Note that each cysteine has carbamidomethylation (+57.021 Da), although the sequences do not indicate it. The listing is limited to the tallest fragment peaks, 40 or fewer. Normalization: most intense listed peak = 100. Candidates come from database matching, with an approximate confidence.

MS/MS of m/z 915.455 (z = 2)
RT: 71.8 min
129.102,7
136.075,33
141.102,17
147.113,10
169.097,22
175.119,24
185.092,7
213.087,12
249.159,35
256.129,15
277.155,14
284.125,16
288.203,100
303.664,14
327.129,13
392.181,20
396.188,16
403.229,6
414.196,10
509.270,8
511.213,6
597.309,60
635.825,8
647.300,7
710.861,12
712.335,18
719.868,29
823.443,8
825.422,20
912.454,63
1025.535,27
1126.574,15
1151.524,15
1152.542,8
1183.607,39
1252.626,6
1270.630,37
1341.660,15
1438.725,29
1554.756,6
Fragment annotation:
m/z 136.075: imm. Y
m/z 141.102: internal PA-CO
m/z 169.097: internal PA
m/z 175.119: y1
m/z 185.092: internal DP-CO
m/z 213.087: internal DP
m/z 249.159: a2
m/z 256.129: internal PAS
m/z 277.155: b2
m/z 284.125: internal DPA
m/z 288.203: y2
m/z 392.181: b3
m/z 403.229: y3
m/z 414.196: internal PASGT
m/z 597.309: y5
m/z 635.825: y12 2+
m/z 647.300: b6
m/z 710.861: y14-H2O 2+
m/z 712.335: y6
m/z 719.868: y14 2+
m/z 825.422: y7
m/z 912.454: y8
m/z 1025.535: y9
m/z 1126.574: y10
m/z 1183.607: y11
m/z 1252.626: y12-H2O
m/z 1270.630: y12
m/z 1341.660: y13
m/z 1438.725: y14
Top hit: LYDPASGTISLDGHDIR, probability 99%
Formula: C79H124N22O28
Monoisotopic mass: 1828.8955 Da
Intensity explained: 87%

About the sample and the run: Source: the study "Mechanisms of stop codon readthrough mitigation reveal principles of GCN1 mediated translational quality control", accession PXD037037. The study's record names Caenorhabditis elegans and Homo sapiens. Digestion protease: trypsin. Spectra were recorded on Q Exactive HF using HCD fragmentation.